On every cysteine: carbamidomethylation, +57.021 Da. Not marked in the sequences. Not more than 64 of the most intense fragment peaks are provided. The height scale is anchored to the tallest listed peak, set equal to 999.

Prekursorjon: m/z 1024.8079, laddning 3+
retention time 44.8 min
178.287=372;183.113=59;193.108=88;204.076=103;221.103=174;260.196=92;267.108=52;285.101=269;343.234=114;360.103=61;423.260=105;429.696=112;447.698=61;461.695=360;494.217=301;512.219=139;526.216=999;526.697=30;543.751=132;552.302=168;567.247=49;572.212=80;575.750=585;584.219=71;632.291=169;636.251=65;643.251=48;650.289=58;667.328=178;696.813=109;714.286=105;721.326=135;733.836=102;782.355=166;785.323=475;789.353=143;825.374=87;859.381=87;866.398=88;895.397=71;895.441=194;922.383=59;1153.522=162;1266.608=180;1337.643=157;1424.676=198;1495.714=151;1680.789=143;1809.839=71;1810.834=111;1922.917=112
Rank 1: HM(+15.99)TADAAAHEVIEGQASALEELDDEYLK
Confidence: 99%
PTMs: oxidation on M2; Chemical formula: C130H202N34O50S; Calculated monoisotopic mass: 3071.4030 Da; Backbone bonds with an ion: 21 of 27; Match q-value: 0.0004; Protein's organism: Escherichia coli; Observed mass: 3071.402 Da; Residues the ladder does not order: H1-M2, T3-D5, G14-Q15, L27-K28
Assigned peaks: 260.196 [y2], 423.260 [y3], 552.302 [y4], 667.328 [y5], 782.355 [y6], 895.441 [y7], 1153.522 [y9], 1266.608 [y10], 1337.643 [y11], 1424.676 [y12], 1495.714 [y13], 1680.789 [y15], 1809.839 [y16], 1922.917 [y17], 285.101 [b2], 572.212 [b5], 643.251 [b6], 714.286 [b7], 785.323 [b8], 922.383 [b9], 461.695 [b9^2], 526.216 [b10^2], 575.750 [b11^2], 632.291 [b12^2], 696.813 [b13^2], 789.353 [b15^2], 221.103 [b2-64], 650.289 [b7-64], 721.326 [b8-64], 859.381 [b17-18^2], 895.397 [b18-17^2], 267.108 [internal HE], 360.103 [internal DDE], 1810.834 [y16 13C]

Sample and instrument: Sample organism: Escherichia coli. Conditions of this sample: run type: fraction series; strain: K12; material: affinity pull-down eluate from cell lysate; genotype: SPA-tagged nusG; treatment: anti-FLAG pull-down, bait NusG; extract: sulfo-SDA crosslinked tryptic peptides, peptide size exclusion fraction; fraction: SEC fraction 06. Digest: trypsin. The data come from Orbitrap Fusion Lumos.